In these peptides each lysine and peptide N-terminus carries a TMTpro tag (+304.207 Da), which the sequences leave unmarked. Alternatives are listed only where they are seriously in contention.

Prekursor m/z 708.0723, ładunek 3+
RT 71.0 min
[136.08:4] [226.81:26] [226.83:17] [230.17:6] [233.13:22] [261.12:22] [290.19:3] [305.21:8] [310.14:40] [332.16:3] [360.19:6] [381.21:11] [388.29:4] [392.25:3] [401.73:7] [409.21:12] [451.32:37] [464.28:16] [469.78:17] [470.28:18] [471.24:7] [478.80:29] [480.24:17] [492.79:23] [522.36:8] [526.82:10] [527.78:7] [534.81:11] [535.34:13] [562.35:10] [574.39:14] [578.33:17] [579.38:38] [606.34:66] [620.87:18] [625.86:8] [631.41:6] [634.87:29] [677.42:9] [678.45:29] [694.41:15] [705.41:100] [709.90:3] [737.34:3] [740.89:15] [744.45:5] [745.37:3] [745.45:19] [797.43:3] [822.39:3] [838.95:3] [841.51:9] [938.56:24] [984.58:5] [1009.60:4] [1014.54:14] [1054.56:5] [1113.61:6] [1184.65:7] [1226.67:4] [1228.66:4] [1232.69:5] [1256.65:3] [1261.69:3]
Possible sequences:
* SVDVPPDVAPYVQK, confident
Modified residues: only the fixed ones
Elemental formula: C85[13C]14H158N18[15N]4O28
Error: -0.8 ppm
Bond coverage: 10 of 13
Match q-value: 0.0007
Identified fragments:
* 451.32 = y1
* 579.38 = y2
* 290.19 = y2^2
* 678.45 = y3
* 841.51 = y4
* 938.56 = y5
* 469.78 = y5^2
* 1009.60 = y6
* 392.25 = b1
* 606.34 = b3
* 705.41 = b4
* 1014.54 = b7
* 1113.61 = b8
* 1184.65 = b9
* 562.35 = y2-17
* 677.42 = a4
* 233.13 = internal PY-28
* 261.12 = internal PY
* 310.14 = internal PPD
* 332.16 = internal APY
* 360.19 = internal PYV
* 409.21 = internal DVPP
* 480.24 = internal PPDVA
* 136.08 = immonium Y
* 305.21 = tag ion
* 470.28 = y5^2 isotope

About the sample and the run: The protein sample was treated with trypsin for digestion. The measurements were made on Orbitrap Fusion Lumos.